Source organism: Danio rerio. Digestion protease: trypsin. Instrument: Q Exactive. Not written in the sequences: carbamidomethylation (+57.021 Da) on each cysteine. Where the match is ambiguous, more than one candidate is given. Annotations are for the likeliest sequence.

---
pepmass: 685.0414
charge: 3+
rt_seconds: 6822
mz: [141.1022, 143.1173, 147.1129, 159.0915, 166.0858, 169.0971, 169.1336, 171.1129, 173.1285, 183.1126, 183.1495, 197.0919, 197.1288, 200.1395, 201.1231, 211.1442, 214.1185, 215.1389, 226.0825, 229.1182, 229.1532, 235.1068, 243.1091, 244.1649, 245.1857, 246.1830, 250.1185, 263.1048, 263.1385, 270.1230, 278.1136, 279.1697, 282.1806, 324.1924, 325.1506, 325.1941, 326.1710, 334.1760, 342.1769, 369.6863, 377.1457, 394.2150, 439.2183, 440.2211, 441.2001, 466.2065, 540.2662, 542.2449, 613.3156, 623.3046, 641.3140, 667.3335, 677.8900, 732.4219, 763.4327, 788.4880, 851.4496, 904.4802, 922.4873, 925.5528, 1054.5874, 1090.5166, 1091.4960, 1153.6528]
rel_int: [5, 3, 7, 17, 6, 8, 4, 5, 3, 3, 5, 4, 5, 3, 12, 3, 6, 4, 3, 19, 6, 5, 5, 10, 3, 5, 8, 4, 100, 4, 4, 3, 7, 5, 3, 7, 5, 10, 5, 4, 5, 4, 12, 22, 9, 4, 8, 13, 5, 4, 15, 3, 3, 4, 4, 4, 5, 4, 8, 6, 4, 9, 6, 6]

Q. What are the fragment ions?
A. y1 (147.1129) | y2 (246.1830) | y4^2 (244.1649) | y7 (788.4880) | y8 (925.5528) | y9 (1054.5874) | y10 (1153.6528) | y14^2 (763.4327) | b2 (214.1185) | b3 (342.1769) | y2-NH3 (229.1532) | b2-NH3 (197.0919) | b3-NH3 (325.1506) | W immonium (159.0915)

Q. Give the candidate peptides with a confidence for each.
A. VNQWTASIVEHSLTQLVK
How sure: very high

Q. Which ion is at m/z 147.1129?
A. m/z: 147.1129 | Ion: y1 | Description: the last residue (K), charge 1+

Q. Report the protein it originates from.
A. Dynein light chain Tctex-type 1 (dynlt3, Q6TGT3), residues 39 to 56.

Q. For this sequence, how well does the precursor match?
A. The m/z should be 685.0407 in theory, so the error is +1.0 ppm.

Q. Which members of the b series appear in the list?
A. b2 and b3.